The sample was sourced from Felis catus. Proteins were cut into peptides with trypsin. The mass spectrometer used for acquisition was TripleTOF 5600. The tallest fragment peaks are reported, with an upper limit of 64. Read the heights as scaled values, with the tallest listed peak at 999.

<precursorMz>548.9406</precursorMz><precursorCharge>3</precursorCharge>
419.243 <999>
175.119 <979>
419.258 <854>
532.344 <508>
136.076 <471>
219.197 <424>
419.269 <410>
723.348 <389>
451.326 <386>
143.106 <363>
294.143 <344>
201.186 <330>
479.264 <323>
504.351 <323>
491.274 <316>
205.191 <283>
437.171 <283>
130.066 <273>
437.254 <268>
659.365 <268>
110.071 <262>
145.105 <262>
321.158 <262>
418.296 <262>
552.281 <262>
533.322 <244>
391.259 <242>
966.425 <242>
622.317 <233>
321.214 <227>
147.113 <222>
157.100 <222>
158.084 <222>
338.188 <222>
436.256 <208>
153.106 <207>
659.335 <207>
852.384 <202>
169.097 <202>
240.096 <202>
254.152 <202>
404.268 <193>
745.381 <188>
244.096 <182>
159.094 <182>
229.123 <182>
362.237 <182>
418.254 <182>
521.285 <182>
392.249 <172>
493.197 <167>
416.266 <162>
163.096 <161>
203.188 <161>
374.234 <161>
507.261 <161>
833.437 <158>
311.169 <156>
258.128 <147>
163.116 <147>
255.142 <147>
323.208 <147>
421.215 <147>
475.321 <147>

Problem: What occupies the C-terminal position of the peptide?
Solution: Arginine, R.

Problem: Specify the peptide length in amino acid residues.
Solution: Length: 11 residues.

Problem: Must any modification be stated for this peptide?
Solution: Yes, the following: an iTRAQ 8-plex tag on the N-terminus.

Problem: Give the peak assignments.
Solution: y1 at 175.119, y2 at 338.188, y3 at 437.254, y4 at 552.281, y6 at 723.348, y7 at 852.384, y8 at 966.425, b1 at 419.258, b2 at 532.344, y2-NH3 at 321.158, y3-H2O at 419.243, a1 at 391.259, a2 at 504.351, imm. Y at 136.076

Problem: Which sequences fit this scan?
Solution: [+304.2054]-NLFNEGNDVYR, probability 0.99

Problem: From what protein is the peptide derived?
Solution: C3H1-type domain-containing protein (ZC3H7A, A0ABI7WBH6), residues 45 to 55.